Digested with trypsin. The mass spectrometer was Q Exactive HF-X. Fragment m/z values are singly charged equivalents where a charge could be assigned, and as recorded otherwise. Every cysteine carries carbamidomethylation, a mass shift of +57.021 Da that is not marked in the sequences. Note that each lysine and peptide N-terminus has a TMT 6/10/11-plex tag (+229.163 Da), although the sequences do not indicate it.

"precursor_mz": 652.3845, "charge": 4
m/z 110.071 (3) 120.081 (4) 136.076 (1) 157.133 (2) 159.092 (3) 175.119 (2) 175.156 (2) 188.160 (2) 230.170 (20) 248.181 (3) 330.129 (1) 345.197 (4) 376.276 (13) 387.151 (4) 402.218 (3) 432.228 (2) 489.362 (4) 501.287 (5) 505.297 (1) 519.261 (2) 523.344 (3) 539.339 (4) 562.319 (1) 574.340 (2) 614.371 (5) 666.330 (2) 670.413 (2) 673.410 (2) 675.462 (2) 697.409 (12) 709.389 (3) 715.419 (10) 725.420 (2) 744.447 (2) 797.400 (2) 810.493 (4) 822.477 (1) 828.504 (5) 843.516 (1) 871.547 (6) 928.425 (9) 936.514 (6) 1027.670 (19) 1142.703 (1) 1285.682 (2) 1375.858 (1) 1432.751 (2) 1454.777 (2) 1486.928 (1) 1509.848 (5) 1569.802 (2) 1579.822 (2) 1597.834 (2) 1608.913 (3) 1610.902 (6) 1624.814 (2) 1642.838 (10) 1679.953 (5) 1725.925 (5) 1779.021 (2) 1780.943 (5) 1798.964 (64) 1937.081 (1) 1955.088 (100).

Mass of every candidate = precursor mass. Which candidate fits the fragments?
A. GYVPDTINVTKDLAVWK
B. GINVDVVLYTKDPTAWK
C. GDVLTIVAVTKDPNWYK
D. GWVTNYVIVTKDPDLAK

Answer: C (GDVLTIVAVTKDPNWYK). b and y ions matched: 1 for A, 1 for B, 13 for C and 2 for D.

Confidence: very high, 98%
Fragment assignments:
ion	m/z
Y immonium	136.08
W immonium	159.09
whole tag	230.17
y1	376.28
b2	402.22
b3	501.29
y2	539.34
int(TKD)	574.34
b4	614.37
int(VTKD)	673.41
b5-H2O	697.41
b5	715.42
y3	725.42
b6-H2O	810.49
b6	828.50
y5	936.51
y8	1509.85
y9	1608.91
y10	1679.95
y11	1779.02